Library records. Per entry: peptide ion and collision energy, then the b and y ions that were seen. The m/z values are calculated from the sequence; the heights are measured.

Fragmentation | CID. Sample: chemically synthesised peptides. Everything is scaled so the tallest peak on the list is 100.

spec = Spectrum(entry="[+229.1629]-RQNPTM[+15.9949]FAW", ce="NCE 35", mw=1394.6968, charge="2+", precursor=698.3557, mz_values=[487.258,560.792,596.311,628.373], intensity_values=[33,50,100,33], ann=["b6(2+)","b7(2+)","b8(2+)","b3"])

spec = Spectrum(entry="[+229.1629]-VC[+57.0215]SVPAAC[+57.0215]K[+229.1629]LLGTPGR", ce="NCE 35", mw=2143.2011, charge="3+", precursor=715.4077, mz_values=[329.239,430.241,487.262,489.269,535.848,576.301,600.346,615.863,651.382,675.370,686.900,716.396,735.427,772.938,784.961,828.477,829.480,843.460,857.991,908.492,914.497,957.041,985.552,1070.688,1074.527,1230.719,1301.756,1372.793,1469.846], intensity_values=[26,4,20,17,5,21,15,8,13,71,12,4,50,45,39,21,42,9,16,100,6,6,42,4,3,2,2,1,13], ann=["b1","y4","y5","b2","y8(2+)","b3","y6","y9(2+)","y10(2+)","b4","y11(2+)","b9(2+)","y12(2+)","b10(2+)","y13(2+)","y14(2+)","b11(2+)","b6","b12(2+)","y15(2+)","b7","b14(2+)","b15(2+)","y8","b8","y9","y10","y11","y12"])

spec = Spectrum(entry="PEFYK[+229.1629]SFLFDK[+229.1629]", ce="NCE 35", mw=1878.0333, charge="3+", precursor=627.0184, mz_values=[227.103,374.171,376.276,447.750,449.765,491.303,493.281,537.234,564.800,638.371,671.910,694.876,751.455,752.390,753.442,826.976,894.492,898.524,981.524,985.556], intensity_values=[14,10,36,73,2,73,2,15,91,100,17,22,90,65,37,34,8,12,2,13], ann=["b2","b3","y1","b5(2+)","y5(2+)","y2","y6(2+)","b4","b7(2+)","y3","y7(2+)","b9(2+)","y4","b10(2+)","y8(2+)","y9(2+)","b5","y5","b6","y6"])

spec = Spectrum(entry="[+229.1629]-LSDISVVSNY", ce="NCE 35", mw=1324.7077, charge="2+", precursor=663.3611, mz_values=[296.124,343.254,383.156,430.286,482.225,545.313,581.293,658.397,668.325,745.429,844.498,896.436,943.566,1030.598,1144.641], intensity_values=[13,4,35,3,34,24,17,20,3,8,85,1,100,28,4], ann=["y2","b1","y3","b2","y4","b3","y5","b4","y6","b5","b6","y8","b7","b8","b9"])

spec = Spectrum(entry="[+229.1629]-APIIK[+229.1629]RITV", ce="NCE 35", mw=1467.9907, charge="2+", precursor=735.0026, mz_values=[301.207,398.260,423.292,479.834,488.319,491.347,511.344,536.376,569.397,584.903,624.428,625.939,676.463,845.577,958.661,981.686,1071.745,1168.798], intensity_values=[36,2,1,2,5,3,6,2,36,61,5,22,42,8,8,4,2,100], ann=["b1","b2","y5(2+)","y6(2+)","y4","b5(2+)","b3","y7(2+)","b6(2+)","y8(2+)","b4","b7(2+)","b8(2+)","y5","y6","b5","y7","y8"])

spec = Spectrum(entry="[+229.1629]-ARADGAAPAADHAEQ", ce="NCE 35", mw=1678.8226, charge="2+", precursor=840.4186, mz_values=[457.308,484.215,505.783,528.346,541.301,599.242,643.372,667.344,670.279,700.394,702.863,741.316,767.384,771.431,842.468,909.406,939.521,980.443,1010.558,1037.465,1081.595,1152.492,1196.622,1223.529,1333.681,1379.630], intensity_values=[2,26,3,3,1,77,84,52,4,2,52,2,100,13,3,6,2,1,7,49,11,2,72,2,2,1], ann=["b2","y4","b9(2+)","b3","b10(2+)","y5","b4","b12(2+)","y6","b5","b13(2+)","y7","b14(2+)","b6","b7","y9","b8","y10","b9","y11","b10","y12","b11","y13","b12","y14"])

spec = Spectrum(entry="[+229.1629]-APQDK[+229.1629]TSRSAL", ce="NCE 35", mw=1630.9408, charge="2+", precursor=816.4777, mz_values=[301.207,446.272,496.309,499.805,526.319,533.304,553.822,593.845,634.352,641.346,666.378,671.896,715.412,750.930,991.610,998.604,1099.651,1106.637,1186.683,1234.695,1331.748], intensity_values=[19,1,18,1,2,3,3,2,6,94,40,24,6,30,100,3,1,4,1,1,49], ann=["b1","y4","y7(2+)","b5(2+)","b3","y5","y8(2+)","b7(2+)","y6","b4","y10(2+)","b8(2+)","b9(2+)","b10(2+)","y7","b5","b6","y8","b7","y9","y10"])

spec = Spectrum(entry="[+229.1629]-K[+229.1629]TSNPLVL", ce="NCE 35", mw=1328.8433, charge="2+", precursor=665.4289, mz_values=[441.307,445.279,493.805,550.347,587.428,599.882,642.382,889.551,1099.688], intensity_values=[2,11,13,84,2,100,4,9,1], ann=["y4","b4(2+)","b5(2+)","b6(2+)","b1","b7(2+)","y6","b4","b6"])

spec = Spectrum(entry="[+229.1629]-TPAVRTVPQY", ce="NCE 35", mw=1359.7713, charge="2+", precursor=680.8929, mz_values=[310.140,331.218,377.742,407.193,428.271,477.800,499.308,506.261,526.327,590.356,598.376,754.477,763.410,855.525,862.478,933.515,954.593,1030.568], intensity_values=[1,29,6,21,5,8,4,2,5,22,7,2,3,2,2,2,18,100], ann=["y2","b1","b5(2+)","y3","b2","b7(2+)","b3","y4","b8(2+)","b9(2+)","b4","b5","y6","b6","y7","y8","b7","y9"])

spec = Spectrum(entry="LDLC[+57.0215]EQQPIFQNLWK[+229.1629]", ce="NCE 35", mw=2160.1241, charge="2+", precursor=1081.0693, mz_values=[376.276,502.233,562.355,631.276,637.877,675.439,759.334,765.935,789.482,830.456,887.393,910.472,917.541,967.014,984.445,1024.527,1064.609,1097.530,1177.693,1244.598,1274.746,1372.657,1402.804,1486.699,1530.863,1599.784,1659.906,1785.863], intensity_values=[12,1,14,5,1,6,9,1,14,2,29,5,15,3,3,3,23,2,2,6,100,5,14,3,4,6,1,5], ann=["y1","b4","y2","b5","y8(2+)","y3","b6","y10(2+)","y4","y11(2+)","b7","y12(2+)","y5","y13(2+)","b8","y14(2+)","y6","b9","y7","b10","y8","b11","y9","b12","y10","b13","y11","b14"])

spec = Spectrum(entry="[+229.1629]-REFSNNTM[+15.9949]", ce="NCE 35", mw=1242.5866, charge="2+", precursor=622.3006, mz_values=[267.101,381.144,386.271,432.232,489.254,495.187,515.314,539.778,582.219,662.382,729.287,749.414,858.330,863.457,977.500,1078.548], intensity_values=[6,2,12,10,36,2,15,100,44,9,7,7,1,8,12,9], ann=["y2","y3","b1","b5(2+)","b6(2+)","y4","b2","b7(2+)","y5","b3","y6","b4","y7","b5","b6","b7"])